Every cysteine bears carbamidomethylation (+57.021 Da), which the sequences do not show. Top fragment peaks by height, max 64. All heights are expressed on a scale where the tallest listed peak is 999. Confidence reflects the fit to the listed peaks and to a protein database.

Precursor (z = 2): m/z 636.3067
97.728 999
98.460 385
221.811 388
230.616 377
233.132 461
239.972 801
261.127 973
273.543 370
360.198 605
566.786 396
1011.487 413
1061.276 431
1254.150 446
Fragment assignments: 1011.487 = y8 | 261.127 = b2 +M[Oxidation]L | 360.198 = b3 +V | 233.132 = a2
Assignment: M[Oxidation]LVEQHEVDR, weak

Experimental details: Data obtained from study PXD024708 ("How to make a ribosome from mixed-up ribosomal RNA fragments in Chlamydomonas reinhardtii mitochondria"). The sample analysed here came from Chlamydomonas reinhardtii. Methanol/ammonium acetate precipitation, DTT reduction, iodoacetamide alkylation, trypsin digestion; nanoLC (C18, 160 min gradient) on Q Exactive Plus, positive mode DDA, HCD top10. Protease used: trypsin.